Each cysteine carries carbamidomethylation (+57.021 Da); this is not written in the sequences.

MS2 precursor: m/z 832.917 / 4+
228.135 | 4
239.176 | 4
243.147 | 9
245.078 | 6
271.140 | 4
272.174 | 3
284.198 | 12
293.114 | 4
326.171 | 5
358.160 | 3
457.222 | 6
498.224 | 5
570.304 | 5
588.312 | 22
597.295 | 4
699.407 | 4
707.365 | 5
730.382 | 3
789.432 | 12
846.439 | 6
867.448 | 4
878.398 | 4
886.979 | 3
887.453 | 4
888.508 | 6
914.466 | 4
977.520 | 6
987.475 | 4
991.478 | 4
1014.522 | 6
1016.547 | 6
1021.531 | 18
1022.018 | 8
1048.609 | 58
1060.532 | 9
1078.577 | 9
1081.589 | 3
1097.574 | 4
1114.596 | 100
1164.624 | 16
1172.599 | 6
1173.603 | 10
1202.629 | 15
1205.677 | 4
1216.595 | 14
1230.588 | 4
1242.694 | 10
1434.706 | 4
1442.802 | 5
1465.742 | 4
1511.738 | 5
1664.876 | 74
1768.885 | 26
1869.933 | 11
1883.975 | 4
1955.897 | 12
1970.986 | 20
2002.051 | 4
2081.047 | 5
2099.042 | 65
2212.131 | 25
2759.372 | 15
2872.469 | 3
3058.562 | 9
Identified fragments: 789.432 -> y6, 888.508 -> y7, 1114.596 -> y9, 1242.694 -> y10, 1442.802 -> y12, 886.979 -> y15++, 2002.051 -> y17, 1078.577 -> y19++, 2759.372 -> y24, 2872.469 -> y25, 3058.562 -> y26, 271.140 -> b4, 457.222 -> b5, 570.304 -> b6, 707.365 -> b7, 1230.588 -> b12, 1097.574 -> y9-NH3, 1883.975 -> y16-NH3, 878.398 -> b17-H2O++, 1955.897 -> b19-H2O, 243.147 -> a4, 326.171 -> internal PEV
Best candidate: GGGVWLHVDHDGPTQGCISLKPEVMQELLR
Est. probability: 90%
Mods: only the fixed ones
Molecular formula: C145H230N42O44S2
Calculated mass: 3327.6493 Da
Bonds covered: 13 of 29
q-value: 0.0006
Taxon: Streptomyces rimosus
Measured neutral mass: 3327.639 Da

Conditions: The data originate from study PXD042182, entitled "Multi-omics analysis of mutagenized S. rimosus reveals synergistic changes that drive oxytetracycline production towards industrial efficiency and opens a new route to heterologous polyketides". Organism: Streptomyces rimosus subsp. rimosus. Conditions of this sample: material: cells. Digest: trypsin. Acquisition was done on Q Exactive HF. Processing: isotope clusters collapsed and converted to charge 1; other peaks left as measured.